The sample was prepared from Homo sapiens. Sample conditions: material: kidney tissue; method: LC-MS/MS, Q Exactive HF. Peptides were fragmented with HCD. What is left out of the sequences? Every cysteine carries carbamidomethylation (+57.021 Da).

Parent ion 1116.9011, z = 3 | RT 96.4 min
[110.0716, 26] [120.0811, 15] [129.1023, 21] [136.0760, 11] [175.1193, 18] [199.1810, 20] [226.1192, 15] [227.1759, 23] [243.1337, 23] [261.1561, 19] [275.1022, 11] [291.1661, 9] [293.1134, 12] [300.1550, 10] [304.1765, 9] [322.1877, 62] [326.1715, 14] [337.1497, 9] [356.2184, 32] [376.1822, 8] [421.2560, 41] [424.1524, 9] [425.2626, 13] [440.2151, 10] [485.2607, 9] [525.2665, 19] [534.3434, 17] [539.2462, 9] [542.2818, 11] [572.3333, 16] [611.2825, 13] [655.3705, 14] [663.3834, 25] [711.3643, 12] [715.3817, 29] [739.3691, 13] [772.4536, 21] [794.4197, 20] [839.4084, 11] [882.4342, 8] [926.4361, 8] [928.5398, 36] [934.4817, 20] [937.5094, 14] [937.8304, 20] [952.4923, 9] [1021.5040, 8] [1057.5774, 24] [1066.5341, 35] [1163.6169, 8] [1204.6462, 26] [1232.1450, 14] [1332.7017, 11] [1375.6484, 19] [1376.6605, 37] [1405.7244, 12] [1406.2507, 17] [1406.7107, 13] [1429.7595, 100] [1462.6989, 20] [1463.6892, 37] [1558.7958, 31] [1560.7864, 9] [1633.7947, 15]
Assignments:
175.12 → y1+ +R
425.26 → y3+ +HI
572.33 → y4+ +F
772.45 → y6+ +TV
928.54 → y8+ +GV
1057.58 → y9+ +E
1204.65 → y10+ +F
1332.70 → y12+ +GA
1429.76 → y13+ +P
715.38 → y13++
1558.80 → y14+ +E
322.19 → b3+ +ALH
421.26 → b4+ +V
534.34 → b5+ +L
663.38 → b6+ +E
794.42 → b7+ +M
952.49 → b9+ +SA
1066.53 → b10+ +N
304.18 → b3-H2O+
934.48 → b9-H2O+
226.12 → internal PGA
243.13 → internal LE
300.16 → internal GIE
326.17 → internal PLD
440.22 → internal NPLD
611.28 → internal PLDNNG
110.07 → immonium H
120.08 → immonium F
Candidate sequences:
  ALHVLEMSANPLDNNGIEPGAFEGVTVFHIR at M+1, 0.75
  ALHVLEMSANPLDNN[Deamidated]GIEPGAFEGVTVFHIR, 0.10
Protein: Asporin (ASPN, Q9BXN1)
Residues: 196-226
Taxon: Homo sapiens
Precursor neutral mass: 3347.681 Da (M+1 peak)